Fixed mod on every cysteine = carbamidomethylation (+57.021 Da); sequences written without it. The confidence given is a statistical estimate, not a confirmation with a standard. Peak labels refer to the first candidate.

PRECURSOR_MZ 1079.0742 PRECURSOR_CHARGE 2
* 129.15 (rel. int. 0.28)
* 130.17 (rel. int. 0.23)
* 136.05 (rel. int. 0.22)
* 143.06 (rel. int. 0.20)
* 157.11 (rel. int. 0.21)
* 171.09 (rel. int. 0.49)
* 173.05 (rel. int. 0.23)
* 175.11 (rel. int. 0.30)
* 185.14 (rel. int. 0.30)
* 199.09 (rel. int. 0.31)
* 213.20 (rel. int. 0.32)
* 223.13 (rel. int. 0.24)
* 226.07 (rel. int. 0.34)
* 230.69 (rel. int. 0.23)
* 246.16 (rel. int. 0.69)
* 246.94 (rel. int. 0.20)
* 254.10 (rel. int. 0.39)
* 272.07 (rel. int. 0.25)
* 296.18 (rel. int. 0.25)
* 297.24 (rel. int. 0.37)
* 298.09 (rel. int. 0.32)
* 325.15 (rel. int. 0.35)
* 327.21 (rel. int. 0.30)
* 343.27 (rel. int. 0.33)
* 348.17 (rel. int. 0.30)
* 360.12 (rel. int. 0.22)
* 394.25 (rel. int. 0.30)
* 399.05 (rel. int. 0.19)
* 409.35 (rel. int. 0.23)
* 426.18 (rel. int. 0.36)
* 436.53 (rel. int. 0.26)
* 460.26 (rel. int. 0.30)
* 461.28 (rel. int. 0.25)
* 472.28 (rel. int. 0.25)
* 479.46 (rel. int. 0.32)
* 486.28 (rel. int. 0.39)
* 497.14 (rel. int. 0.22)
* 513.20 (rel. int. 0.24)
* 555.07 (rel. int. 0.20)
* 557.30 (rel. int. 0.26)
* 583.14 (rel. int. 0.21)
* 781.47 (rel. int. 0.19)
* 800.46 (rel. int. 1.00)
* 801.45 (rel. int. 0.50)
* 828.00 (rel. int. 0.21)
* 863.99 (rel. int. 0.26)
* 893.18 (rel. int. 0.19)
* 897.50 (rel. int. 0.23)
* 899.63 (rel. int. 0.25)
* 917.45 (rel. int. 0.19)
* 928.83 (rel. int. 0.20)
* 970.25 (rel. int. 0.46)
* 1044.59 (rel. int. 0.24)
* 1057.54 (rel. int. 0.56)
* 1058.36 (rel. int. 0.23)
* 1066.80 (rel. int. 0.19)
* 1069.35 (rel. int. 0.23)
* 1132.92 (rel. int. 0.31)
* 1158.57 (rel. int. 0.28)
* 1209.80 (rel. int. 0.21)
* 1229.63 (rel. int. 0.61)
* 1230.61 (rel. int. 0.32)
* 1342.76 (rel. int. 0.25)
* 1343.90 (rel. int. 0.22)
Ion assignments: 175.11 is y1, 460.26 is y4, 557.30 is y5, 185.14 is b2, 343.27 is b4, 781.47 is b9, 1057.54 is b11, 1229.63 is b13, 327.21 is y3-H2O, 325.15 is b4-H2O, 157.11 is a2 or y1-H2O, 136.05 is Y immonium, 1058.36 is b11 M+1, 1230.61 is b13 M+1
Likeliest peptide: ALTGKAPAAYIGDNTRPDAVR, probability 0.90; else AVATPGVAFIATSAVPENVDAR with an M+1 precursor, probability 0.05
Modifications: none | Chemical formula: C93H153N29O30 | Calculated monoisotopic mass: 2156.1338 Da | Precursor mass error: +0.0 ppm | Intensity explained: 23% | Bonds covered: 8 of 20 | Protein's organism: Mycolicibacterium smegmatis

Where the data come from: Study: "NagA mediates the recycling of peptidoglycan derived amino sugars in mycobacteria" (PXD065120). The sample material stems from Mycolicibacterium smegmatis. Sample conditions: material: whole cells; medium: Middlebrook 7H9; time: mid-exponential phase (OD600 0.8); genotype: nagA deletion mutant. Digestion was done with trypsin. The instrument used was Orbitrap Fusion. Fragment tolerance: 0.5 m/z.